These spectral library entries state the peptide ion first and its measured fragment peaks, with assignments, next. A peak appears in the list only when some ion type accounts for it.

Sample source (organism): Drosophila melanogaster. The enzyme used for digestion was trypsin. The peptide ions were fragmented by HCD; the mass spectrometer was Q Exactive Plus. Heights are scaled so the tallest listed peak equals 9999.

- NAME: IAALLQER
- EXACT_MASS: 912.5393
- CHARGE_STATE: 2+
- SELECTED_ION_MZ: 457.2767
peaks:
> ion 84.045: 346 imm. E-H2O
> ion 86.097: 9999 imm. L/I
> ion 101.071: 246 imm. Q
> ion 102.056: 280 imm. E
> ion 112.087: 195 imm. R-NH3
> ion 157.134: 3283 a2
> ion 175.119: 961 y1
> ion 185.129: 3398 b2
> ion 256.166: 1380 b3
> ion 304.162: 223 y2
> ion 432.221: 653 y3
> ion 545.305: 1902 y4
> ion 658.389: 1165 y5
> ion 729.425: 3493 y6
> ion 800.463: 1809 y7
Estimated probability: 99%

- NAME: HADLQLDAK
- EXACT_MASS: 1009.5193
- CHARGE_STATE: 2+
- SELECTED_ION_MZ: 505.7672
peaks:
> ion 84.045: 1577 imm. Q-NH3
> ion 84.081: 3310 imm. K-NH3
> ion 86.097: 3795 imm. L/I
> ion 101.071: 802 imm. Q
> ion 110.072: 9999 imm. H
> ion 129.103: 6716 y1-H2O
> ion 130.087: 1870 y1-NH3
> ion 147.113: 3504 y1
> ion 181.109: 1492 a2
> ion 200.139: 908 y2-H2O
> ion 209.103: 4207 b2
> ion 218.150: 6086 y2
> ion 324.130: 788 b3
> ion 333.176: 901 y3
> ion 437.214: 821 b4
> ion 496.761: 1121 precursor-H2O^2+
> ion 497.254: 871 precursor-NH3^2+
> ion 565.272: 1235 b5
> ion 687.402: 783 y6
> ion 793.383: 2844 b7
> ion 802.432: 2091 y7
> ion 873.466: 2094 y8
Estimated probability: 99%

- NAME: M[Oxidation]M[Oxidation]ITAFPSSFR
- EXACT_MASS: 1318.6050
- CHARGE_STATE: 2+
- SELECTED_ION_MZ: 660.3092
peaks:
> ion 120.081: 524 imm. F
> ion 175.119: 1050 y1
> ion 231.080: 1684 b2-CH4SO
> ion 235.108: 1017 int. SF
> ion 295.078: 6747 b2
> ion 316.168: 377 int. AFP
> ion 344.164: 2607 b3-CH4SO
> ion 380.167: 1136 a3
> ion 408.162: 1954 b3
> ion 445.211: 334 b4-CH4SO
> ion 491.200: 665 b4-H2O
> ion 509.211: 579 b4
> ion 562.238: 593 b5-H2O
> ion 576.279: 544 y5-NH3
> ion 593.304: 6186 y5
> ion 628.310: 1372 precursor-CH4SO^2+
> ion 651.797: 411 precursor-NH3^2+
> ion 740.372: 3459 y6
> ion 811.410: 4465 y7
> ion 912.457: 9999 y8
> ion 1025.541: 4973 y9
Estimated probability: 99%

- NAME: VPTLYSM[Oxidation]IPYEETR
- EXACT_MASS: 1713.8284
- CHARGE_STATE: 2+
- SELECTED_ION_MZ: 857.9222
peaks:
> ion 169.134: 1835 a2
> ion 175.119: 1982 y1
> ion 197.129: 1681 b2
> ion 276.167: 1568 y2
> ion 294.181: 1404 int. PTL-H2O
> ion 298.176: 2286 b3
> ion 312.192: 1778 int. PTL
> ion 383.266: 1537 a4
> ion 411.260: 2137 b4
> ion 475.255: 1398 int. PTLY
> ion 546.329: 1348 a5
> ion 574.323: 1038 b5
> ion 794.367: 9999 y6
> ion 808.387: 5151 b7
> ion 825.923: 2324 precursor-CH4SO^2+
> ion 848.916: 1972 precursor-H2O^2+
> ion 907.454: 2325 y7
> ion 921.476: 1526 b8
> ion 1054.487: 1689 y8
> ion 1077.520: 2134 y9-CH4SO
> ion 1141.519: 5063 y9
> ion 1240.579: 1942 y10-CH4SO
> ion 1304.584: 5078 y10
> ion 1417.665: 1600 y11
> ion 1518.716: 1935 y12
Estimated probability: 99%